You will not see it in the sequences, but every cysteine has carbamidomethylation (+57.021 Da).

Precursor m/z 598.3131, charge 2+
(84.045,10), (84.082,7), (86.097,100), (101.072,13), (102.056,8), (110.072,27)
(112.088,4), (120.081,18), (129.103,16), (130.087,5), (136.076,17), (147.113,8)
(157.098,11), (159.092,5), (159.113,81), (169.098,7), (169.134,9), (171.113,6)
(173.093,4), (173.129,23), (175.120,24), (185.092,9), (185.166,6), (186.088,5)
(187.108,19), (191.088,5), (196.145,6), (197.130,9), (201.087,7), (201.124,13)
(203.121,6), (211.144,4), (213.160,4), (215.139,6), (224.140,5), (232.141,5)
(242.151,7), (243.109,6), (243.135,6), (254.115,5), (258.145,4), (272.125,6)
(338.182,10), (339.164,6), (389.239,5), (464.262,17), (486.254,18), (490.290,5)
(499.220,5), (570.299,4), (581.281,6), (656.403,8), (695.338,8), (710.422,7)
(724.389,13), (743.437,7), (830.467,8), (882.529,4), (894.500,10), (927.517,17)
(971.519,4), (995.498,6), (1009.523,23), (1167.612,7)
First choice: SVDGLSFTLEK
Estimated confidence: almost certain, 99%
Modifications: none | Calculated mass: 1194.6132 Da | Error: -1.3 ppm | Intensity explained: 46% | Bonds covered: 6 of 10 | From protein: Oligopeptide transport ATP-binding protein OppD (oppD2, A0ABY3YZC7) | Species: Streptomyces rimosus | Precursor neutral mass: 1194.612 Da | Stretches of unproven order: S1-V2, G4-L5, S6-F7, L9-E10
Labelled peaks:
- imm E-H2O, 84.05
- imm K-NH3, 84.08
- imm L/I, 86.10
- imm E, 102.06
- imm F, 120.08
- y1-H2O, 129.10
- y1-NH3, 130.09
- y1, 147.11
- a2, 159.11
- b2-H2O, 169.10
- b2, 187.11
- y2-H2O, 258.15
- internal VDG, 272.13
- y3, 389.24
- y4, 490.29
- y6, 724.39
- y8, 894.50
- y9, 1009.52

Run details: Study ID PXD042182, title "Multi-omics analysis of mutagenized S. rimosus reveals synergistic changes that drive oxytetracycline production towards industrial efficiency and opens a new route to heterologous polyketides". Material from Streptomyces rimosus subsp. rimosus was analysed. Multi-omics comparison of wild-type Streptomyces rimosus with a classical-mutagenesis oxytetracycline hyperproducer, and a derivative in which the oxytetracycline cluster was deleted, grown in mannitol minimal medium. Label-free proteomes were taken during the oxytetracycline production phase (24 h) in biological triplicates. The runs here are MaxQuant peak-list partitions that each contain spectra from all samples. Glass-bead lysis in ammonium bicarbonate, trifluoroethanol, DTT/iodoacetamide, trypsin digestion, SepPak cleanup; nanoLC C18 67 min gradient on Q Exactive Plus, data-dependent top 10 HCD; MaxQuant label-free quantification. Sample conditions: material: cells. The proteins underwent trypsin digestion. The software merged each recognised isotope cluster into one peak at charge 1.